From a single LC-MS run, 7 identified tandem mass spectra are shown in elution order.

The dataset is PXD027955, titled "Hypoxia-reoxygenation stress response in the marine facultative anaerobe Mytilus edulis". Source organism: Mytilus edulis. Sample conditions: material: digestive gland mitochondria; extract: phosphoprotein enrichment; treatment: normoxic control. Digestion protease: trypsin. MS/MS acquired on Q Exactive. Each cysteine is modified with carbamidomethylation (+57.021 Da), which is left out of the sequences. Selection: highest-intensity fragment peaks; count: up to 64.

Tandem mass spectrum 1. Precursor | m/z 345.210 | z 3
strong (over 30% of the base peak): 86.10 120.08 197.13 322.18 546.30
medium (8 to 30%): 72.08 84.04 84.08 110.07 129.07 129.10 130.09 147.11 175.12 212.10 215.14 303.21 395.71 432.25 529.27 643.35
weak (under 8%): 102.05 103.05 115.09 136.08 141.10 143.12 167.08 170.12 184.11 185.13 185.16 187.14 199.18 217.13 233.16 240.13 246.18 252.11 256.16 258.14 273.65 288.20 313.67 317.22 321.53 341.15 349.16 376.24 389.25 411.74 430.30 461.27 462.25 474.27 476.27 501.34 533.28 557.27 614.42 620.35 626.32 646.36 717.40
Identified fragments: {"147.11": "y1 +K", "246.18": "y2 +V", "317.22": "y3 +A", "430.30": "y4 +L", "501.34": "y5 +A", "614.42": "y6 +L", "376.24": "y7^2 +H", "321.53": "y9^3 +PN", "533.28": "b5", "717.40": "b7 +AL", "129.10": "y1-H2O", "130.09": "y1-NH3", "141.10": "a2", "256.16": "internal ALA", "349.16": "internal PNH", "646.36": "internal PNHLAL", "72.08": "V immonium", "84.08": "K-NH3 immonium", "86.10": "L/I immonium", "110.07": "H immonium"}
Best hit: APNHLALAVK - high, 99%
Monoisotopic mass: 1032.6080 Da
Explained intensity: 28%
Bond coverage: 8 of 9
Precursor neutral mass: 1032.608 Da

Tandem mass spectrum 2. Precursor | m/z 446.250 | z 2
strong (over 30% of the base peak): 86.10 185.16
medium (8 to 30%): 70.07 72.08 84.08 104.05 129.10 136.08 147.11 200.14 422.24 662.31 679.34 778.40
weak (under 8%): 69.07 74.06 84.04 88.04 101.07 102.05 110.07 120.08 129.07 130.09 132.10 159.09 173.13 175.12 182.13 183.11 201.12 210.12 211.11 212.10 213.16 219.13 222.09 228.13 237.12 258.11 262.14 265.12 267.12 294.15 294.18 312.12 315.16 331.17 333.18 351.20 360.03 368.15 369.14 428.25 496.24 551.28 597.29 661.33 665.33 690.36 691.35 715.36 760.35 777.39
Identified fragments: {"147.11": "y1 +K", "294.18": "y2 +F", "351.20": "y3 +G", "422.24": "y4 +A", "551.28": "y5 +E", "679.34": "y6 +Q", "778.40": "y7 +V", "213.16": "b2 +IV", "129.10": "y1-H2O", "130.09": "y1-NH3", "661.33": "y6-H2O", "662.31": "y6-NH3", "331.17": "y6-H2O^2", "185.16": "a2", "129.07": "internal AG", "200.14": "internal VQ-CO", "228.13": "internal VQ", "258.11": "internal QE", "72.08": "V immonium", "84.04": "E-H2O immonium", "84.08": "K-NH3 immonium", "86.10": "L/I immonium", "101.07": "Q immonium", "102.05": "E immonium", "120.08": "F immonium"}
Best hit: IVQEAGFK - high, 99%
Monoisotopic mass: 890.4862 Da
Explained intensity: 70%
Bond coverage: 7 of 7
Precursor neutral mass: 890.485 Da

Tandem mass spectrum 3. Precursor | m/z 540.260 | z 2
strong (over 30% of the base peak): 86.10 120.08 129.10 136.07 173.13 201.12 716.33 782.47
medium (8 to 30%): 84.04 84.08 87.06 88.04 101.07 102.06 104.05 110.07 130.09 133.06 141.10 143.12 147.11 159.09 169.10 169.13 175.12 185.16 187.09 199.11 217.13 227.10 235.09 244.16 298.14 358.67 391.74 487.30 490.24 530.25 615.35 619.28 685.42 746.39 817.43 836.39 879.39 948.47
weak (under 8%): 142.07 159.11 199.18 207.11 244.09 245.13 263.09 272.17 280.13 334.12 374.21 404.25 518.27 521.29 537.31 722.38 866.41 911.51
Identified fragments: {"175.12": "y1 +R", "374.21": "y4 +AGA", "487.30": "y5 +I", "615.35": "y6 +Q", "746.39": "y7 +M", "817.43": "y8 +A", "948.47": "y9 +M", "263.09": "b2 +MM", "334.12": "b3 +A", "235.09": "a2", "84.04": "Q-NH3 immonium", "86.10": "L/I immonium", "101.07": "Q immonium", "104.05": "M immonium"}
Best hit: MMAMQIAGAR - high, 99%
Monoisotopic mass: 1078.5086 Da
Explained intensity: 23%
Bond coverage: 7 of 9
Precursor neutral mass: 1078.505 Da

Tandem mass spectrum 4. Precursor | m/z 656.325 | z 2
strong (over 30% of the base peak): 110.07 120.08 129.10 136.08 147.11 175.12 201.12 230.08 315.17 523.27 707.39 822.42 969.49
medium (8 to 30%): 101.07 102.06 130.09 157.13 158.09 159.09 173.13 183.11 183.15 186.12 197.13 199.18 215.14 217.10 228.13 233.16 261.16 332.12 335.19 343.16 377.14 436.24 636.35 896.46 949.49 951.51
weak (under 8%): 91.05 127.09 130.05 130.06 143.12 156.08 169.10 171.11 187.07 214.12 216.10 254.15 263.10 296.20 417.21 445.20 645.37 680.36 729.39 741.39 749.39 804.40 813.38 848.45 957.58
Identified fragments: {"147.11": "y1 +K", "335.19": "y3 +ST", "436.24": "y4 +T", "523.27": "y5 +S", "636.35": "y6 +I", "707.39": "y7 +A", "822.42": "y8 +D", "969.49": "y9 +F", "230.08": "b3 +GGD", "343.16": "b4 +L", "129.10": "y1-H2O", "130.09": "y1-NH3", "804.40": "y8-H2O", "315.17": "a4", "173.13": "internal IS-CO", "183.11": "internal IS-H2O", "187.07": "internal DA", "201.12": "internal IS", "233.16": "internal LF-CO", "261.16": "internal LF", "263.10": "internal FD", "120.08": "F immonium"}
Best hit: GGDLFDAISTSTK - high, 99%
Monoisotopic mass: 1310.6354 Da
Explained intensity: 58%
Bond coverage: 9 of 12
Precursor neutral mass: 1310.635 Da

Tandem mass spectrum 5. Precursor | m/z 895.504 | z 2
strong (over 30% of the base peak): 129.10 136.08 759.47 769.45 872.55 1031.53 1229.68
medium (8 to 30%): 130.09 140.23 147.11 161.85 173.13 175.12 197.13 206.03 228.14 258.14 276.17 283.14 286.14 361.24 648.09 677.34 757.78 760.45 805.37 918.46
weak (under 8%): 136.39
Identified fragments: {"147.11": "y1 +K", "361.24": "y3 +TI", "759.47": "y7", "872.55": "y8 +I", "1229.68": "y11 +DEI", "286.14": "b3 +DGL", "805.37": "b7", "918.46": "b8 +I", "1031.53": "b9 +I", "129.10": "y1-H2O", "130.09": "y1-NH3", "258.14": "a3", "276.17": "internal FK"}
Best hit: DGLFKDEIIPTTVTIK - fairly high, 90%
Monoisotopic mass: 1788.9873 Da
Explained intensity: 62%
Bond coverage: 7 of 15
Precursor neutral mass: 1788.993 Da

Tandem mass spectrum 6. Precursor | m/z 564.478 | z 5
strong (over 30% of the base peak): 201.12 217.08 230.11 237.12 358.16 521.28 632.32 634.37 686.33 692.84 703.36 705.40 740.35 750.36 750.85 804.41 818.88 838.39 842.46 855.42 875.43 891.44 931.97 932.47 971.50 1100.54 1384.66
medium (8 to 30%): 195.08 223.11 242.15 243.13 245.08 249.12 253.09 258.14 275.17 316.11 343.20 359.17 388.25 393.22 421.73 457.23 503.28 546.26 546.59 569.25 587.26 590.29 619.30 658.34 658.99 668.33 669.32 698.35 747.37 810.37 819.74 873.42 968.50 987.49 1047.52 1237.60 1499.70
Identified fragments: {"393.22": "y3 +AFR", "521.28": "y4 +Q", "634.37": "y5 +L", "705.40": "y6 +A", "842.46": "y7 +H", "421.73": "y7^2", "971.50": "y8 +E", "1100.54": "y9 +E", "1237.60": "y10 +H", "619.30": "y10^2", "1384.66": "y11 +F", "692.84": "y11^2", "1499.70": "y12 +D", "750.36": "y12^2", "818.88": "y13^2 +H", "546.26": "y13^3", "875.43": "y14^2 +I", "931.97": "y15^2 +L", "873.42": "y21^3", "201.12": "b2 +VT", "987.49": "y16-NH3^2", "810.37": "b7-H2O", "343.20": "internal TQL", "546.59": "y13^3 isotope", "750.85": "y12^2 isotope", "932.47": "y15^2 isotope"}
Best hit: VTYSEFTQLIHDFHEEHALQAFR - high, 99%
Monoisotopic mass: 2817.3511 Da
Explained intensity: 44%
Bond coverage: 14 of 22
Precursor neutral mass: 2817.354 Da

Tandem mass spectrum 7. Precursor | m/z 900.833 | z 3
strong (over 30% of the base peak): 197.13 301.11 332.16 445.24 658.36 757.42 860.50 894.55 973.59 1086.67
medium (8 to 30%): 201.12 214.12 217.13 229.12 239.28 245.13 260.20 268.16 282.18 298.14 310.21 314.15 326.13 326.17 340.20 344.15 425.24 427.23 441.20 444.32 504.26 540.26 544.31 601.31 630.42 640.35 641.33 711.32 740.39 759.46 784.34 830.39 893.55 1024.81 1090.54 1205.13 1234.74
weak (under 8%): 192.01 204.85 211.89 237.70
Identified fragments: {"260.20": "y2 +LK", "444.32": "y4 +AI", "630.42": "y6 +SV", "759.46": "y7 +E", "860.50": "y8 +T", "973.59": "y9 +L", "1086.67": "y10 +I", "214.12": "b2 +VN", "658.36": "b6", "757.42": "b7 +V", "441.20": "b4-NH3", "640.35": "b6-H2O", "641.33": "b6-NH3", "740.39": "b7-NH3", "197.13": "internal VP", "201.12": "internal SL", "217.13": "internal PF-CO", "245.13": "internal PF", "310.21": "internal LVP", "314.15": "internal PFS-H2O", "332.16": "internal PFS", "445.24": "internal PFSL", "544.31": "internal PFSLV"}
Best hit: VNPFSLVPVLNDDGFILTESVAILK - fairly high, 90%
Monoisotopic mass: 2699.4786 Da
Explained intensity: 60%
Bond coverage: 10 of 24
Precursor neutral mass: 2699.477 Da